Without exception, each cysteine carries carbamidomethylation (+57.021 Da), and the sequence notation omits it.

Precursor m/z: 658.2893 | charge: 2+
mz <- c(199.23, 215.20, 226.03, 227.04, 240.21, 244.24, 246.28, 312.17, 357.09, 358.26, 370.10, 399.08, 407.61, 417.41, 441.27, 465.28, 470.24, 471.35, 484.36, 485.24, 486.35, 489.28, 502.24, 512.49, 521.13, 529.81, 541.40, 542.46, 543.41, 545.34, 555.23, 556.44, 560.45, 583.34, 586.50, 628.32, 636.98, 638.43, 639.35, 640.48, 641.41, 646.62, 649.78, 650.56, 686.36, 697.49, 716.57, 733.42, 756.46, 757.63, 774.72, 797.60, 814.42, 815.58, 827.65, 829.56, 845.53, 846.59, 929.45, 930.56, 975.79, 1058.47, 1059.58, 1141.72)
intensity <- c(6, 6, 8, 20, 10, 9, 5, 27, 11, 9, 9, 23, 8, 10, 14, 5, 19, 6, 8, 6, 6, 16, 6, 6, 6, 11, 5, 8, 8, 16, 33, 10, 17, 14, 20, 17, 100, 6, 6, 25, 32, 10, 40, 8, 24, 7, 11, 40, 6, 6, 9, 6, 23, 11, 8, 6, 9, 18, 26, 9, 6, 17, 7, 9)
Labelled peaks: b2-H2O = 240.21 | y2 = 312.17 | y3 = 441.27 | y7²⁺ = 465.28 | b4-H2O = 484.36 | b4 = 502.24 | y8²⁺ = 529.81 | y4 = 555.23 | y9²⁺ = 586.50 | p-H2O²⁺ = 649.78 | y5 = 686.36 | y6 = 814.42 | y6 13C = 815.58 | y7 = 929.45 | y7 13C = 930.56 | y8 = 1058.47 | y8 13C = 1059.58
Possible sequences:
1. [Carbamyl]-TLEDQMNEHR (very likely, 85%)
Elemental formula: C51H82N18O21S
Mass error: +1.4 ppm
Protein: Myosin-7 (Myh7, Q91Z83)
Taxon: Mus musculus
Observed mass: 1314.564 Da

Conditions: This sample is of Mus musculus origin. Proteins were proteolysed with trypsin. Mass spectrometer: LTQ Orbitrap Elite. Fragmentation method: CID. Fragments were measured at unit resolution, so match them within 0.5 m/z.